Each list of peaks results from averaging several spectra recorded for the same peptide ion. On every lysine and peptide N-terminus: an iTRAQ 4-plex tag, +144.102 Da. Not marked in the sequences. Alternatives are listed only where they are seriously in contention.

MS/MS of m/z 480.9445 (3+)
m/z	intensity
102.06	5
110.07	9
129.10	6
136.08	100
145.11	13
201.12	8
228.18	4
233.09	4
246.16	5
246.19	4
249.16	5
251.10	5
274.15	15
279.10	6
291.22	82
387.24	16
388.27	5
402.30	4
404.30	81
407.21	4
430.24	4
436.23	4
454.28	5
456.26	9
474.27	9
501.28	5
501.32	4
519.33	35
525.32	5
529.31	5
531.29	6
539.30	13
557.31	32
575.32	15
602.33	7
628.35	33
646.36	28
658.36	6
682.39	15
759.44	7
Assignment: ELSTALYDLK 99%
Modifications: only the fixed ones
Elemental formula: C60[13C]6H109N13[15N]2O20
Theoretical neutral mass: 1439.8115 Da
Explained intensity: 83%
Stretches of unproven order: none
Peak annotations: E immonium 102.06 | Y immonium 136.08 | whole tag 145.11 | int. LS 201.12 | a_1 246.16 | int. YD-CO 251.10 | b_1 274.15 | int. YD 279.10 | y_1 291.22 | b_2 387.24 | y_2 404.30 | b_3-H2O 456.26 | b_3 474.27 | y_3-H2O 501.32 | y_3 519.33 | b_4-H2O 557.31 | b_4 575.32 | b_5-H2O 628.35 | b_5 646.36 | y_4 682.39 | b_6 759.44

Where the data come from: The material is from Plasmodium falciparum. Fragmentation used: HCD.